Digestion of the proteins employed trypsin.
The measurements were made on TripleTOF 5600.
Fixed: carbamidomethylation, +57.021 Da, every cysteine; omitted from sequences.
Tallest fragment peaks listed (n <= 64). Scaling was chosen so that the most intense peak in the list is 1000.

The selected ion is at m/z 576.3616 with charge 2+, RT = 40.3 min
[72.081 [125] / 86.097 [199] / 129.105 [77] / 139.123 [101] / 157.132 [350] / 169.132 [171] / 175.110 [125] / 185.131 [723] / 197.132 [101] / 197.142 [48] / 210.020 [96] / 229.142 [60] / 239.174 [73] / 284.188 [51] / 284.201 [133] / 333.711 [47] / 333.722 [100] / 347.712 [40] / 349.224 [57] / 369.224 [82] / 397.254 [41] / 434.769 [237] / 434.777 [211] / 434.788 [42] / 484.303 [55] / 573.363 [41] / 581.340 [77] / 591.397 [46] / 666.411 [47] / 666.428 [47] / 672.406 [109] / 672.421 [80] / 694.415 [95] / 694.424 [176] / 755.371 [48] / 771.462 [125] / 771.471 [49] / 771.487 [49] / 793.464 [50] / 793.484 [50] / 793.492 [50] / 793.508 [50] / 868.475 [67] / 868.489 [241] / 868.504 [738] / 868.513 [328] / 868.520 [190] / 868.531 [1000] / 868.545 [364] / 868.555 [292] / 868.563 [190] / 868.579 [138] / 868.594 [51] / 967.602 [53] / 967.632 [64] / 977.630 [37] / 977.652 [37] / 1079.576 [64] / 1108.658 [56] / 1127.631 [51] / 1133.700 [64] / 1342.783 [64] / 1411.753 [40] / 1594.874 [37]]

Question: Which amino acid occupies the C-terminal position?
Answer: Glycine (G)

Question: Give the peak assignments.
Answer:
- 175.110: y2 +VG
- 672.406: y6
- 771.471: y7 +V
- 868.520: y8 +P
- 434.769: y8^2
- 967.602: y9 +V
- 484.303: y9^2
- 185.131: b2 +AL
- 284.201: b3 +V
- 977.630: b9
- 157.132: a2
- 72.081: V immonium
- 86.097: L/I immonium

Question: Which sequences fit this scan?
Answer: ALVPVVRELVG 99%

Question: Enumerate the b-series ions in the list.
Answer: b2, b3 and b9.

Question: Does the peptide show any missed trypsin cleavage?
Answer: 1 missed: after R7.